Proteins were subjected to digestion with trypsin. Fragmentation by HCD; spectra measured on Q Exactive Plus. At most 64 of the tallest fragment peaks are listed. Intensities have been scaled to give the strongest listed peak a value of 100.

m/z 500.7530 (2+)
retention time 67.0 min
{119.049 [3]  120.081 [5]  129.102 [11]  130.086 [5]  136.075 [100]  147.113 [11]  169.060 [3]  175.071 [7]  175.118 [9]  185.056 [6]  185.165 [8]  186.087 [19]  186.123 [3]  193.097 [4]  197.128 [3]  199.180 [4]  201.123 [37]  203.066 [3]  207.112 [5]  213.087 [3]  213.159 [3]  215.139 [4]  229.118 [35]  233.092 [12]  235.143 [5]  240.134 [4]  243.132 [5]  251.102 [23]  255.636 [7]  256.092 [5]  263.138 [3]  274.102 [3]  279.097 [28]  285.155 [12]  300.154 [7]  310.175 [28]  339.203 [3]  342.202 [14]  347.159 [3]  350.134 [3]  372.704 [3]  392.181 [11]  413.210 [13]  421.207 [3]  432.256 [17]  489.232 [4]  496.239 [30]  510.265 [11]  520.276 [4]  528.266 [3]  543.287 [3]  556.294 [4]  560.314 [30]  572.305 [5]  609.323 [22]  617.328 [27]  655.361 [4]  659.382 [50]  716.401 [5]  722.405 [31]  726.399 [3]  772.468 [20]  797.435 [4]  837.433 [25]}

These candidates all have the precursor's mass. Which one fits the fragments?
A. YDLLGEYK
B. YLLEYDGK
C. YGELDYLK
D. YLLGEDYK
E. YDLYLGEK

It's A: YDLLGEYK. Number of matched b and y ions: 8 for A, 2 for B, 3 for C, 3 for D and 6 for E.

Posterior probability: 99%
Labelled peaks:
Imm-Y	136.075
y6	722.405
y4	496.239
b2	279.097
y2	310.175
y7	837.433
a2	251.102
y5	609.323
y1	147.113
y1-H2O	129.102
b3	392.181
int(LGE)	300.154
y1-NH3	130.086
y3-H2O	421.207
int(GEY)	350.134
Another precursor seems to contribute: DLIVQGLSR (2+), giving y1 175.118, b2 229.118, b3 342.202, y4 432.256, y5 560.314, y6 659.382, y7 772.468